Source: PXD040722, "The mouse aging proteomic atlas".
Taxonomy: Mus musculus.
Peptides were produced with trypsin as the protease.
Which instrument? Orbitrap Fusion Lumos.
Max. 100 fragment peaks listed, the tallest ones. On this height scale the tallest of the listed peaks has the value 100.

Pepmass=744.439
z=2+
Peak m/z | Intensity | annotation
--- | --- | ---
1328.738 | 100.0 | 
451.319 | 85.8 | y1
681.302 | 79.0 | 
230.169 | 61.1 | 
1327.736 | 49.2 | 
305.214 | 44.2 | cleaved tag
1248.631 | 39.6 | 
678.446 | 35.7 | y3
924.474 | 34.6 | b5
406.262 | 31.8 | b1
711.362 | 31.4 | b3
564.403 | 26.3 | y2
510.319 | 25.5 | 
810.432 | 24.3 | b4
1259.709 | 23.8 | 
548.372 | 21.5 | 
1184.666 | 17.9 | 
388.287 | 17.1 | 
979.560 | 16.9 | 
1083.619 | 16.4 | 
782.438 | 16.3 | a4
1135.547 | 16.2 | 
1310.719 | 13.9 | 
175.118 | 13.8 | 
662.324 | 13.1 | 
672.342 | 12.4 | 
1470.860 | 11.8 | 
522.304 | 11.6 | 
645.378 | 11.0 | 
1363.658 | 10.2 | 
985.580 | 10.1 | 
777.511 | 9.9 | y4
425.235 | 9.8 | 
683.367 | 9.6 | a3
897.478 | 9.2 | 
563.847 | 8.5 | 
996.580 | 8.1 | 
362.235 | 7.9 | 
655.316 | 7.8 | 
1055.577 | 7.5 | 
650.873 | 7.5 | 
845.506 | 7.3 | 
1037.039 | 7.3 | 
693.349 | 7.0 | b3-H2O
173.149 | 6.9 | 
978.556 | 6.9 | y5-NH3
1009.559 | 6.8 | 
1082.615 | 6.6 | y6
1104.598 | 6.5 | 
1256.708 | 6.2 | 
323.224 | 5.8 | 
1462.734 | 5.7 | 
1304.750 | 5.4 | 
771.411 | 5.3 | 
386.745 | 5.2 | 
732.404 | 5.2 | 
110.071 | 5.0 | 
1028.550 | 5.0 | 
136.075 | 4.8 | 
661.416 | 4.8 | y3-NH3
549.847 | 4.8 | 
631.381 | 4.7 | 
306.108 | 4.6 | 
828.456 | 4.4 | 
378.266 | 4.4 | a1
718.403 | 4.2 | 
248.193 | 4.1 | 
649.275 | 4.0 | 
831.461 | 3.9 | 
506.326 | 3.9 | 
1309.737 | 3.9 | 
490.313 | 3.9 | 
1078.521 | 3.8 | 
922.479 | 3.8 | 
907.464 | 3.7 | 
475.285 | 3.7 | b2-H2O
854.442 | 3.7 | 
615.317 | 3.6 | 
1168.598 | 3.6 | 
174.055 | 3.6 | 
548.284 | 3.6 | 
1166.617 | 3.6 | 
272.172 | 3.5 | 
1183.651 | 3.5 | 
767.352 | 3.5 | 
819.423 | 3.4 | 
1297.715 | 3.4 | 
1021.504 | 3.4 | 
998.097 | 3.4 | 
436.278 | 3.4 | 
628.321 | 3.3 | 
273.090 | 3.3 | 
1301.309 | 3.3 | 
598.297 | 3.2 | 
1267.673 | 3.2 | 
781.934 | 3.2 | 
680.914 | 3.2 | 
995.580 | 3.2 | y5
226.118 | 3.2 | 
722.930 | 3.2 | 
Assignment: [+304.2071]-TSW[+31.9898]VNLK[+304.2071], 0.90
Mods: a TMTpro tag on the N-terminus, dioxidation on W3 and a TMTpro tag on K7
Formula: C55[13C]14H112N12[15N]4O19
Intensity explained: 30%
Species: Mus musculus
Neutral mass: 1486.863 Da